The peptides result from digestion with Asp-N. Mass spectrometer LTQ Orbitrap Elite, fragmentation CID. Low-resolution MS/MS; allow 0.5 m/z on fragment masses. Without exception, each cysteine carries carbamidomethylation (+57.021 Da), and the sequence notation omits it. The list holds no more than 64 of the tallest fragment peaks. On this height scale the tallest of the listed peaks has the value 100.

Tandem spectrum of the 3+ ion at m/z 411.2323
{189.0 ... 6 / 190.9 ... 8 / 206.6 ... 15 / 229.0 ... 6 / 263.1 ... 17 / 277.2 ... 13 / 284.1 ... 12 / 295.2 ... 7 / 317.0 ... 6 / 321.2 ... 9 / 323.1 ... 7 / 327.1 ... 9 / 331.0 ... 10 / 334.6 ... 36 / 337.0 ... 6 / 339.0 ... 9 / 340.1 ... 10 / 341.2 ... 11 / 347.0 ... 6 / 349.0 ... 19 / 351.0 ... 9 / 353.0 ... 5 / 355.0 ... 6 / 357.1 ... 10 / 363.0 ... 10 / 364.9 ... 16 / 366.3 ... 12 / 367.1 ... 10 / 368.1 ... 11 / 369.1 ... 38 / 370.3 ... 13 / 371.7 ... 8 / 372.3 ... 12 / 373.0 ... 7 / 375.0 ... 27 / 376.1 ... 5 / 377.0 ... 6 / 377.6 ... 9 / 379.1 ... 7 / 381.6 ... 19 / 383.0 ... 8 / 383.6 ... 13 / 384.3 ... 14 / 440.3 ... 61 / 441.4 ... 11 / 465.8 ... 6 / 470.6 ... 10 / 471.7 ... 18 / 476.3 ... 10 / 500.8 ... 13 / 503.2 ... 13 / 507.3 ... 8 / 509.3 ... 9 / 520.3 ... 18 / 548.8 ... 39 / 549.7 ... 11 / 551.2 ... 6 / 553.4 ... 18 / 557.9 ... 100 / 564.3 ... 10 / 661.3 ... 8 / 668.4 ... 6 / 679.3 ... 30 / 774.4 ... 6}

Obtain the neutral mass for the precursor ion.
In daltons, 1230.675, from (m/z − 1.00728) × 3.

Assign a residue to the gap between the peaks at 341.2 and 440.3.
The observed gap, 99.1, agrees with the residue mass of valine (V), 99.1.

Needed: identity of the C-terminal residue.
V (valine).

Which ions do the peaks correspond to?
564.3,y5
679.3,y6 +D
340.1,y6++
341.2,b3 +ARI
440.3,b4 +V
553.4,b5 +I
277.2,b5++
668.4,b6 +D
334.6,b6++
507.3,b9++ +KCG
557.9,b10++ +T
774.4,y7-H2O
323.1,b3-H2O
548.8,b10-H2O++
441.4,b4 iso1

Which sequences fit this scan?
ARIVIDKCGTV - 99%

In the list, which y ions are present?
y5 and y6.

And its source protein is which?
Peptidyl-prolyl cis-trans isomerase (ppi1, P18253), residues 152 to 162.